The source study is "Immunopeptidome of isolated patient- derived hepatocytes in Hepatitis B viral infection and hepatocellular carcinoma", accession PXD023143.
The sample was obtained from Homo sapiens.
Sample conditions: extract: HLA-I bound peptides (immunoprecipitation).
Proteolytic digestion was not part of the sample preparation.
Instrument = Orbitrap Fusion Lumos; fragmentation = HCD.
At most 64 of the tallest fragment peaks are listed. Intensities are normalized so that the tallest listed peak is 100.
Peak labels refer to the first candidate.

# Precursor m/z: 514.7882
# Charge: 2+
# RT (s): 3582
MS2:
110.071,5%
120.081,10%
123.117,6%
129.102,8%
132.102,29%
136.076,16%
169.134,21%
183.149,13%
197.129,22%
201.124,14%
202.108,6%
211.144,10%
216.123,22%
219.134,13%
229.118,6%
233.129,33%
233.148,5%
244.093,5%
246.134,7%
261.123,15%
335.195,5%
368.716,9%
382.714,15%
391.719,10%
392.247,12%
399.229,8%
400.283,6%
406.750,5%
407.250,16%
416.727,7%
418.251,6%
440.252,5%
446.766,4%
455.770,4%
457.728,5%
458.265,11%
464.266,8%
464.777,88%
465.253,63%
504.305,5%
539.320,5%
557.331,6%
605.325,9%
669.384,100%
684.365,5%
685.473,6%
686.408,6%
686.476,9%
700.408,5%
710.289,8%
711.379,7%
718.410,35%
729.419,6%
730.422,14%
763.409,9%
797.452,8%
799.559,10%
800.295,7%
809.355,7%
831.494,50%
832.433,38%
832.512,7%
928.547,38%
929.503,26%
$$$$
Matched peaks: 669.384 = y5 | 335.195 = y5^2 | 416.727 = y6^2 +Y | 929.503 = y7 +P | 465.253 = y7^2 | 197.129 = b2 +VP | 169.134 = a2 | 407.250 = internal RIH | 504.305 = internal PRIH | 110.071 = imm H | 120.081 = imm F | 136.076 = imm Y
Candidate: VPYPRIHF
Certainty: probable, 90%
Runners-up: none found
PTMs: none | Matched intensity: 30% | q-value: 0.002 | Observed mass: 1027.562 Da | Residues the ladder does not order: P4-F8